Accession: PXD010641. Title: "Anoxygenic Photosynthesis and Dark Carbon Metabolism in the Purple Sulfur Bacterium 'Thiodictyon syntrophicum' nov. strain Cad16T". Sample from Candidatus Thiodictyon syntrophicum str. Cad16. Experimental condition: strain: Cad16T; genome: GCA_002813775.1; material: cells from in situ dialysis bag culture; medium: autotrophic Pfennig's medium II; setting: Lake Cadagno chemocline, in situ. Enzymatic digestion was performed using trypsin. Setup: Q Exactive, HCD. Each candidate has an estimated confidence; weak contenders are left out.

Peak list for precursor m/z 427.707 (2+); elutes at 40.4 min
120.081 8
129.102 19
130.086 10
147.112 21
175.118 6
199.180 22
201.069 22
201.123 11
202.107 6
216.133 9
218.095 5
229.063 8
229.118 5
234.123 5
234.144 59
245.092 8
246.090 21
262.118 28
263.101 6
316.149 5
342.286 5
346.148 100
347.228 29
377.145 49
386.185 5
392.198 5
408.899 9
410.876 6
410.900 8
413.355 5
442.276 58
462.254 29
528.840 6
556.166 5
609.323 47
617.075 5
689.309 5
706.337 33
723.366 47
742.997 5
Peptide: MNFDISK
Probability correct: 0.99
PTMs: none
Matched intensity: 61%
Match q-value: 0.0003
Protein: Inner membrane protein YgaP-like transmembrane domain-containing protein (THSYN_15135, A0A2K8U9R8)
Taxon: Candidatus Thiodictyon
Neutral mass: 853.399 Da
Order not fixed by the main ion series: none
Identified fragments: 147.11 = y1+, 234.14 = y2+, 347.23 = y3+, 462.25 = y4+, 609.32 = y5+, 723.37 = y6+, 246.09 = b2+, 129.10 = y1-H2O+, 130.09 = y1-NH3+, 216.13 = y2-H2O+, 706.34 = y6-NH3+, 229.06 = b2-NH3+, 218.10 = a2+, 201.12 = int IS, 229.12 = int DI, 234.12 = int NF-CO, 262.12 = int NF, 263.10 = int FD, 316.15 = int DIS, 377.15 = int NFD, 120.08 = imm(F)